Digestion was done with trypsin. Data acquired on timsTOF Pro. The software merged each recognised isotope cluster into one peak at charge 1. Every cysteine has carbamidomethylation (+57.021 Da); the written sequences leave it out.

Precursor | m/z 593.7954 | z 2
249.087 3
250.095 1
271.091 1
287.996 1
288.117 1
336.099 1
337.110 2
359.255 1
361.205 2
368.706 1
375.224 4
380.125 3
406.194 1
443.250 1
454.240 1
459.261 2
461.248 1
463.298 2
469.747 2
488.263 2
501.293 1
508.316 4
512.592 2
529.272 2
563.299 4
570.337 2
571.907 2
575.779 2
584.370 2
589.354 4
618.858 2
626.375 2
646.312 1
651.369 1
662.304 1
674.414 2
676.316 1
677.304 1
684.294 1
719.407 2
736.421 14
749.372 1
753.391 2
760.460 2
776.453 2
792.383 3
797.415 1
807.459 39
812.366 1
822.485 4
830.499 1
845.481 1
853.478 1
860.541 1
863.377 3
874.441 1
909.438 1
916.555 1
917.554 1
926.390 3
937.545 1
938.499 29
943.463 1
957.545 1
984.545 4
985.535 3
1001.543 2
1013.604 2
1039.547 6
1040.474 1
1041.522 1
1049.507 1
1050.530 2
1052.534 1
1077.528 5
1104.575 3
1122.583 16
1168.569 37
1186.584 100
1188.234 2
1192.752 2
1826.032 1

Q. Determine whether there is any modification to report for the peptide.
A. Yes. To report: oxidation on M1 and hydroxyisobutyrylation on K6.

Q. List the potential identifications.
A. M(ox)TMAFK(hib)DLK
ID confidence: probable, 90%

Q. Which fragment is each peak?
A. 249.087 b2, 375.224 y3, 443.250 int(K(hib)DL), 589.354 y4, 736.421 y5, 807.459 y6, 812.366 b6, 938.499 y7, 1039.547 y8, 1040.474 b8, 1186.584 p

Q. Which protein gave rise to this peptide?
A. Inward rectifier potassium channel 16 (Kcnj16, Q9Z307), residues 231 to 239.

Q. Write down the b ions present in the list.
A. b2, b6 and b8.